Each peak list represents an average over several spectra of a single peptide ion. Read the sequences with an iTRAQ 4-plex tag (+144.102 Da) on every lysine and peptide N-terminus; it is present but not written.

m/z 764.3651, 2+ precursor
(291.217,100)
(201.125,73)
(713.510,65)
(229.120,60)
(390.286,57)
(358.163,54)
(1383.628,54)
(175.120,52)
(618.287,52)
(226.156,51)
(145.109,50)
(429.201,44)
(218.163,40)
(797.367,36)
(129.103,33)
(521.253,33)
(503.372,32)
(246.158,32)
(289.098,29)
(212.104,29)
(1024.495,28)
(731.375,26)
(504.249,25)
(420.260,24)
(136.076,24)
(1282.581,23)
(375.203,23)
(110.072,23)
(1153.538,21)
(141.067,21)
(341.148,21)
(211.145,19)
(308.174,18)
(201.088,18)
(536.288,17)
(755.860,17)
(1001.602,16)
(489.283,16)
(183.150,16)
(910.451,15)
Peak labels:
175.120  y1 +R
521.253  y4 +NMT
797.367  y6 +FE
910.451  y7 +I
1024.495  y8 +N
1153.538  y9 +E
1282.581  y10 +E
246.158  b1 +T
375.203  b2 +E
504.249  b3 +E
618.287  b4 +N
731.375  b5 +I
218.163  a1
755.860  p-NH3 2+
145.109  whole tag
What it could be:
- TEENIFENMTR (prob. 0.99)
Monoisotopic mass: 1526.7157 Da
Share of listed intensity explained: 34%
Residues the ladder does not order: F6-E7, N8-T10

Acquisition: The biological material was derived from Plasmodium falciparum. Spectra were acquired by HCD fragmentation.